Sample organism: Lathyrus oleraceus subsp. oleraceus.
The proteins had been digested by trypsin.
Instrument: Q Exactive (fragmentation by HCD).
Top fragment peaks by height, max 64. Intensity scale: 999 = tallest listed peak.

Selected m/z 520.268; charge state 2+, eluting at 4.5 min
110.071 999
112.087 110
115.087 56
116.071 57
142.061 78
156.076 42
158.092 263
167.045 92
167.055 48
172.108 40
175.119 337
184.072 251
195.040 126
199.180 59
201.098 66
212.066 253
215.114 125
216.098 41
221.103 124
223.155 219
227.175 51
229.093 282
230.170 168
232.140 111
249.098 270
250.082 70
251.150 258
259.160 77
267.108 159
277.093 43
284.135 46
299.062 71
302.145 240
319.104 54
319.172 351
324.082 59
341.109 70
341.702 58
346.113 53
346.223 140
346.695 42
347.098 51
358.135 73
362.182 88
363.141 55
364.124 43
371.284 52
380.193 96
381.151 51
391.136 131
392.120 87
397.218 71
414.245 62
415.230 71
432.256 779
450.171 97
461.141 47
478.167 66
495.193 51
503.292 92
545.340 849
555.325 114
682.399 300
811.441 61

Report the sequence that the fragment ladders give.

Precursor record: m/z 520.268 | charge 2+ | neutral mass 1038.521 Da.

y series, reading in from the C-terminus, initial value water plus a proton (19.018):
y1 175.119: +156.101 = R
y2 232.140: +57.021 = G
y3 319.172: +87.032 = S
y4 432.256: +113.084 = L/I
y5 545.340: +113.084 = L/I
y6 682.399: +137.059 = H
y7 811.441: +129.042 = E
Going from the last y ion to the whole peptide (MH+): 228.09 = maybe M + P, or N + N; order not shown

b ladder, starting at 1.007 for a proton, read from the N-terminus:
b2 229.093: +228.086 = maybe M + P, or N + N; order not shown
b3 358.135: +129.042 = E
b4 495.193: +137.058 = H

These singly charged ions give only part of the sequence: <gap 228.086>EHLLSGR. Mass does not tell L from I, so L stands for either.

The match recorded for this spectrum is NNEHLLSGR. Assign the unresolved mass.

The gap of 228.086 is NN, calculated 228.086.
The peptide's calculated mass is 1038.521 Da.

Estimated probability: 99%
Annotation:
| m/z | ion |
|---|---|
| 110.071 | immonium H |
| 112.087 | immonium R-NH3 |
| 158.092 | y1-NH3 |
| 175.119 | y1 |
| 199.180 | internal LL-CO |
| 201.098 | a2 |
| 212.066 | b2-NH3 |
| 215.114 | y2-NH3 |
| 223.155 | internal HL-CO |
| 227.175 | internal LL |
| 229.093 | b2 |
| 232.140 | y2 |
| 249.098 | internal EH-H2O |
| 251.150 | internal HL |
| 267.108 | internal EH |
| 302.145 | y3-NH3 |
| 319.172 | y3 |
| 341.109 | b3-NH3 |
| 341.702 | y6++ |
| 358.135 | b3 |
| 362.182 | internal EHL-H2O |
| 363.141 | internal NEH-H2O |
| 380.193 | internal EHL |
| 381.151 | internal NEH |
| 397.218 | y7-H2O++ |
| 414.245 | y4-H2O |
| 415.230 | y4-NH3 |
| 432.256 | y4 |
| 478.167 | b4-NH3 |
| 495.193 | b4 |
| 545.340 | y5 |
| 682.399 | y6 |
| 811.441 | y7 |